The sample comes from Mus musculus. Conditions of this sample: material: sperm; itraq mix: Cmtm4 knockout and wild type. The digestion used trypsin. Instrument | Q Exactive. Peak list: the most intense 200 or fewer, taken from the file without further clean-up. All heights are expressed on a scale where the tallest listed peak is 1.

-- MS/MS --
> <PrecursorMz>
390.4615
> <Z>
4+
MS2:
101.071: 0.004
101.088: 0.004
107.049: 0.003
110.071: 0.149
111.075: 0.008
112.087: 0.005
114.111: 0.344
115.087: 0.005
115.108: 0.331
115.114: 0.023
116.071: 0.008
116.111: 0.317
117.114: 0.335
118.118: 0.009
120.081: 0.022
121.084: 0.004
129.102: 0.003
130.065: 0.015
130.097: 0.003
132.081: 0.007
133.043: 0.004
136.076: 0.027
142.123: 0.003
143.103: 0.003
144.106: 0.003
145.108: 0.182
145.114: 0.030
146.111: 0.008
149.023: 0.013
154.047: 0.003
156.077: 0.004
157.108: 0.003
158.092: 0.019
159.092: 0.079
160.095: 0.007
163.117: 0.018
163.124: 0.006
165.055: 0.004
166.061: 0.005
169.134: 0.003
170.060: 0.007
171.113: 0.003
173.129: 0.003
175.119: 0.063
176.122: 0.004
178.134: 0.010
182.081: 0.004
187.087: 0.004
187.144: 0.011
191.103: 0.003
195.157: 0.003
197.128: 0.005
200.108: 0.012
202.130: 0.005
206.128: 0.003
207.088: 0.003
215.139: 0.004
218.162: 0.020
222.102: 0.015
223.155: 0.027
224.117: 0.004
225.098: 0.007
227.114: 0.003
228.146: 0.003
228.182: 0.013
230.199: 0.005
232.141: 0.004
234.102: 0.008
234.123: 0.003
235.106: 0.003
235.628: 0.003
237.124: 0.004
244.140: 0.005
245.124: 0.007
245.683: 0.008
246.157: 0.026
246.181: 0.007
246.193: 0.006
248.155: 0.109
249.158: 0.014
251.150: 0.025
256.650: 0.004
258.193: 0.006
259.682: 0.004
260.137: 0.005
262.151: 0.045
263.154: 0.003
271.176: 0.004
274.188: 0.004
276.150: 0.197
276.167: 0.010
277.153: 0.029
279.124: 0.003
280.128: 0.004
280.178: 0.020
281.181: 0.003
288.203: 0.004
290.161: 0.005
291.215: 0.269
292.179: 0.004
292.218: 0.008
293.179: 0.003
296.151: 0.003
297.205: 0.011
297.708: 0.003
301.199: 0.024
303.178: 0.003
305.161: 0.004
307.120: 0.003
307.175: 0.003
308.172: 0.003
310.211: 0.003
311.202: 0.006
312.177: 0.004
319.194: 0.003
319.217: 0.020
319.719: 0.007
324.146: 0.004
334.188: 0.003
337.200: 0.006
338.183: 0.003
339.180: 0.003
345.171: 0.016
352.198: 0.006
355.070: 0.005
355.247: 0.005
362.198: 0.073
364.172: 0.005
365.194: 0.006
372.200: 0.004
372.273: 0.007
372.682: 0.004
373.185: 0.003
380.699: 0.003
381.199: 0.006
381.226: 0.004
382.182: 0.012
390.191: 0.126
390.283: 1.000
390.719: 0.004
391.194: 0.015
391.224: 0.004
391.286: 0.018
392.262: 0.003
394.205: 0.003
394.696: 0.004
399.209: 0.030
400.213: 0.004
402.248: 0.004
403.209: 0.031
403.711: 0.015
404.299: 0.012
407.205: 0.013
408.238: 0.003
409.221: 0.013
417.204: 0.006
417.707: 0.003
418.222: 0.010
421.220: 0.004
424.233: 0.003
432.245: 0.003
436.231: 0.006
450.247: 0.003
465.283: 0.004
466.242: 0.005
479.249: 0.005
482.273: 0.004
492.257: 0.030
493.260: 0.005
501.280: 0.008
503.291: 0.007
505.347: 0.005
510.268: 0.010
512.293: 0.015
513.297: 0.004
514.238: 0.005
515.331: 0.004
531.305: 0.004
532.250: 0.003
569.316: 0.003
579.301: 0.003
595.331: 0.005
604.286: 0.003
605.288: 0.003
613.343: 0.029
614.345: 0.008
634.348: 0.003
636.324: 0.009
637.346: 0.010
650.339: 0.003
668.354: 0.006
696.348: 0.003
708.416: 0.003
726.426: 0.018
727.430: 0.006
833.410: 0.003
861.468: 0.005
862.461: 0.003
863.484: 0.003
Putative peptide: [iTRAQ4plex]-TYTWHLTLHSR
P(correct): 0.99
Alternatives: n/a
Modifications: an iTRAQ 4-plex tag on the N-terminus
Calculated monoisotopic mass: 1557.8174 Da
Explained intensity: 46%
Backbone bonds with an ion: 10 of 10
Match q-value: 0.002
Precursor neutral mass: 1557.817 Da
Peaks accounted for: 110.071: imm. H, 111.075: imm. H 13C, 112.087: imm. R-NH3, 114.111: reporter, 115.108: reporter, 115.114: reporter, 116.111: reporter, 117.114: reporter, 118.118: reporter 13C, 136.076: imm. Y, 145.108: whole tag, 146.111: whole tag 13C, 157.108: y1-H2O, 158.092: y1-NH3, 159.092: imm. W, 160.095: imm. W 13C, 175.119: y1, 176.122: y1 13C, 191.103: y3-H2O 2+, 200.108: y3 2+, 218.162: a1, 244.140: y2-H2O, 245.124: y2-NH3, 246.157: b1, 256.650: y4 2+, 262.151: y2, 263.154: y2 13C, 307.175: y5 2+, 334.188: internal-HLT-H2O, 338.183: internal-LHS, 352.198: internal-HLT, 381.199: y3-H2O, 381.226: a2, 382.182: y3-NH3, 399.209: y3, 400.213: y3 13C, 409.221: b2, 417.204: b5 2+, 417.707: b5 2+ 13C, 432.245: y7 2+, 465.283: internal-HLTL, 482.273: a3, 492.257: b3-H2O, 493.260: b3-H2O 13C, 510.268: b3, 512.293: y4, 513.297: y4 13C, 595.331: y5-H2O, 613.343: y5, 614.345: y5 13C, 668.354: a4, 696.348: b4, 708.416: y6-H2O, 726.426: y6, 727.430: y6 13C, 833.410: b5, 863.484: y7